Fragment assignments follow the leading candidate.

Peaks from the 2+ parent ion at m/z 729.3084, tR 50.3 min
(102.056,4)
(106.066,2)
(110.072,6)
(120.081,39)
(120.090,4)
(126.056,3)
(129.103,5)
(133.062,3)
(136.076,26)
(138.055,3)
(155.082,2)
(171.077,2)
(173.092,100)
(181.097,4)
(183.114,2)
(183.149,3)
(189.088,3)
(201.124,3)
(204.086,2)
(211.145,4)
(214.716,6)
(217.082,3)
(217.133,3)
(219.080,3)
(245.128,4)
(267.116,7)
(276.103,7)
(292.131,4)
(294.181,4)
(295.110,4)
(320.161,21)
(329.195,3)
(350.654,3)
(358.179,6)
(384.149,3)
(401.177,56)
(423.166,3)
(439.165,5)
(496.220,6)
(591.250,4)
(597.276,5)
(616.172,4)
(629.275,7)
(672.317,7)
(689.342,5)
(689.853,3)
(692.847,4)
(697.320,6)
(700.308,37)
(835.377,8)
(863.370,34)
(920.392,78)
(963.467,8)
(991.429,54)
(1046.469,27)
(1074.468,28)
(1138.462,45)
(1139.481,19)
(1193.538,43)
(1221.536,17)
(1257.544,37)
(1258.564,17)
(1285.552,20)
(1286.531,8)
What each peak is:
173.092  y2 +PG
320.161  y3 +F
401.177  b3 +RED
629.275  b5 +PM
700.308  b6 +A
350.654  b6^2
863.370  b7 +Y
920.392  b8 +G
991.429  b9 +A
496.220  b9^2
1138.462  b10 +M(+15.99)
155.082  y2-H2O
384.149  b3-NH3
1074.468  b10-CH4SO
1221.536  b11-CH4SO
672.317  a6
835.377  a7
217.133  internal FP-CO
219.080  internal AM(+15.99)
245.128  internal FP
267.116  internal M(+15.99)F-CO
276.103  internal GAM(+15.99)
292.131  internal AYG
295.110  internal M(+15.99)F
423.166  internal MAYG
439.165  internal YGAM(+15.99)
102.056  immonium E
120.081  immonium F
136.076  immonium Y
Putative peptide: REDPMAYGAM(+15.99)FPG
Probability correct: 0.90
Precursor mass error: -6.4 ppm
Bonds covered: 8 of 12
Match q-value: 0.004
Protein: Ameloblastin (AMBN, Q9NP70)
Location: 269-281
Species: Homo sapiens
Observed mass: 1456.602 Da

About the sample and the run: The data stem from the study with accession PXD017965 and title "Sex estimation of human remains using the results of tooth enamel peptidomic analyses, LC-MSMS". Organism of origin: Homo sapiens. Conditions of this sample: material: tooth enamel (archaeological remains). The spectra come from peptides that were not subjected to protease digestion. Note that the instrument was Q Exactive.